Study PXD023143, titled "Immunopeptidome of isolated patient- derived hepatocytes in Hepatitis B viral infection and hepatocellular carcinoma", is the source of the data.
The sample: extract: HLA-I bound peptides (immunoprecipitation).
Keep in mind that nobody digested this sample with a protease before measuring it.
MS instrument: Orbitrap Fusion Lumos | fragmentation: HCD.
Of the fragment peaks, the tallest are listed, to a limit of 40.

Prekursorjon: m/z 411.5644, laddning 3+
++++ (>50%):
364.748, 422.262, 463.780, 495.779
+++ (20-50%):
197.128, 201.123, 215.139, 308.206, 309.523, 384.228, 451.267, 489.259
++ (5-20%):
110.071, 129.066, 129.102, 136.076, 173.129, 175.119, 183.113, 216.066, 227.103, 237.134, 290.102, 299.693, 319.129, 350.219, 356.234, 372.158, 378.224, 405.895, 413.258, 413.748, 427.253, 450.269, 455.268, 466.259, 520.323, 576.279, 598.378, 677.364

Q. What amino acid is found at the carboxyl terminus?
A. That is arginine (R).

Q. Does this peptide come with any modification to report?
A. Yes. The peptide carries the following: oxidation on M3.

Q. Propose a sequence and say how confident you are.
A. ELM[Oxidation]DLGKVRR
Assignment confidence: 99%
Alternative assignments: none close

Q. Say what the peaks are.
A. 364.75 = y6++ | 422.26 = y7++ | 463.78 = y8-CH4SO++ | 495.78 = y8++ | 308.21 = y5++ | 215.14 = a2+ | 175.12 = y1+ | 372.16 = b3-H2O+ | 413.26 = y3-NH3+ | 413.75 = y7-NH3++ | 598.38 = y5-NH3+ | 299.69 = y5-NH3++ | 356.23 = y6-NH3++

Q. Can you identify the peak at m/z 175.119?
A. That peak, m/z 175.119, is y1+: the last residue (R), charge 1+.

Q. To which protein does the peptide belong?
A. DmX-like protein 1 (DMXL1, Q9Y485), residues 1332 to 1341; number of other genes with the same peptide: 1.

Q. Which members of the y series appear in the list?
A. y1, y5, y6, y7 and y8.

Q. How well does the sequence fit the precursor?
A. The deviation from the calculated m/z of 411.5642 is +0.6 ppm.